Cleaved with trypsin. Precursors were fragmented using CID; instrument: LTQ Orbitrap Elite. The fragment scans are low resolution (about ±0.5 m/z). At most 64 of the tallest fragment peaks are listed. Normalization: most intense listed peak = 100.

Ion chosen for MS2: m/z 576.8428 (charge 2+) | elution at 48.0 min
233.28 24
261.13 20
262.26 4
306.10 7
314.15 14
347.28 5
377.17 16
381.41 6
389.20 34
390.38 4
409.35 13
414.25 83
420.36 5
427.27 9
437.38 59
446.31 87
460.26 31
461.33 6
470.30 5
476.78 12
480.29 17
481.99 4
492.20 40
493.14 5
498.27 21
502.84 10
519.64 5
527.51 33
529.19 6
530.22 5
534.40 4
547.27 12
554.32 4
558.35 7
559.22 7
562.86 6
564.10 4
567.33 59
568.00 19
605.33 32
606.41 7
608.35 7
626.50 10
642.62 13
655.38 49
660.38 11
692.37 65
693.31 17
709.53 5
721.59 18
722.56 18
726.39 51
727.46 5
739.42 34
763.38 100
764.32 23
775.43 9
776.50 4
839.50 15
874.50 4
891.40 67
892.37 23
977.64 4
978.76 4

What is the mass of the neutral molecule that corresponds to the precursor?
The calculation (m/z − 1.00728) × 2 returns 1151.671 Da.

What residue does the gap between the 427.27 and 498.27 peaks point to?
Subtraction gives 71.00, which matches the residue mass of alanine (A) (71.04).

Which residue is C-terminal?
Arginine (R).

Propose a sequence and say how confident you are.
{"EALLAQIPAAR": "99%"}

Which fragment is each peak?
314.15 [b3], 409.35 [b4-H2O], 414.25 [y4], 420.36 [y8^2], 427.27 [b4], 470.30 [a5], 476.78 [y9^2], 480.29 [b5-H2O], 498.27 [b5], 527.51 [y5], 568.00 [parent-H2O^2], 608.35 [b6-H2O], 655.38 [y6], 726.39 [y7], 727.46 [y7 13C], 739.42 [b7], 839.50 [y8]

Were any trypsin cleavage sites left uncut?
None present.